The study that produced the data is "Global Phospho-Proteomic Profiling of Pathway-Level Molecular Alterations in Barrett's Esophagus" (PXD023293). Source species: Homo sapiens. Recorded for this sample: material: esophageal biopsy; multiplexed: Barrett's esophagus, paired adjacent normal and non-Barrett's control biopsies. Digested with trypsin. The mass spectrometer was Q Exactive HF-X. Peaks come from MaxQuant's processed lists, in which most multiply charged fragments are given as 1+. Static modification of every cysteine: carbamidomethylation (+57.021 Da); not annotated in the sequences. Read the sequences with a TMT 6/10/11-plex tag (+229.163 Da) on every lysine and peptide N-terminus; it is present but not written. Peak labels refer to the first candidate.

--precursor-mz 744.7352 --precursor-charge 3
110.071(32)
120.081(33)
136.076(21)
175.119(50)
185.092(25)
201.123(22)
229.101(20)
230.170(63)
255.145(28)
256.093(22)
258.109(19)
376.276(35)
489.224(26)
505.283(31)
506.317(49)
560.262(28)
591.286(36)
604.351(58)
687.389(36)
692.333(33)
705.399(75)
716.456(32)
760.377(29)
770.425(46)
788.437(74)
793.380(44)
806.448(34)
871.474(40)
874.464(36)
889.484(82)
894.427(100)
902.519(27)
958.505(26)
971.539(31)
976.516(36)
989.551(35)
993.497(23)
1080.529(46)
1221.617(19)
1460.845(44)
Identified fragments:
immonium Y	136.076
y_1	175.119
cleaved tag	230.170
y_2-NH3	255.145
y_4	489.224
b_2	506.317
y_5	560.262
b_4	716.456
y_7	760.377
b_6	902.519
b_7-H2O	971.539
b_7	989.551
Sequence: LYPLADSLQELSLAGCPR
ID confidence: highly likely
Other contenders: none found
PTMs: only the fixed ones
Chemical formula: C96[13C]4H163N24[15N]O30S
Calculated monoisotopic mass: 2231.1823 Da
Mass error: +0.7 ppm
Cleavages seen: 8 of 17
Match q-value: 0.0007
From protein: Distal membrane-arm assembly complex protein 2 (DMAC2, Q9NW81)
Precursor neutral mass: 2231.184 Da